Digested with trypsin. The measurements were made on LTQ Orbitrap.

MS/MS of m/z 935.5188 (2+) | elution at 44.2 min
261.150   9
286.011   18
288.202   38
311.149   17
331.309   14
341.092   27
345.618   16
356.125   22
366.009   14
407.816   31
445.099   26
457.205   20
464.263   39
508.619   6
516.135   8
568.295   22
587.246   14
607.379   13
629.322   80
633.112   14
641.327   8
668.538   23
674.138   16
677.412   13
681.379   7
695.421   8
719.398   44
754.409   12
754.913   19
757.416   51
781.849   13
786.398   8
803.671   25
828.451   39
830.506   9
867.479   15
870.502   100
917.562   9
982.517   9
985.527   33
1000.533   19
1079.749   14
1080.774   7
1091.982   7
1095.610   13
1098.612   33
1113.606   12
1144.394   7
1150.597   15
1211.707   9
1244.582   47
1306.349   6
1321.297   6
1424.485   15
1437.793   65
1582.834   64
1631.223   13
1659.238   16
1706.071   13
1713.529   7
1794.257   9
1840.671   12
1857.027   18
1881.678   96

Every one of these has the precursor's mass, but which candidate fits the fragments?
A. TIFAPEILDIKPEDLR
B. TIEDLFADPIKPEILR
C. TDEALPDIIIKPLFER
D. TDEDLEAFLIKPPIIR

Best fit: A

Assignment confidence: almost certain, 99%
Peak identities: 288.202 y2; 568.295 internal-PEILD; 629.322 y5; 641.327 b6-18; 681.379 internal-PEILDI; 719.398 y12(2+); 754.409 b7-18; 754.913 y13(2+); 757.416 y6; 828.451 y14(2+); 870.502 y7; 982.517 b9-18; 985.527 y8; 1000.533 b9; 1095.610 b10-18; 1098.612 y9; 1113.606 b10; 1437.793 y12; 1582.834 b14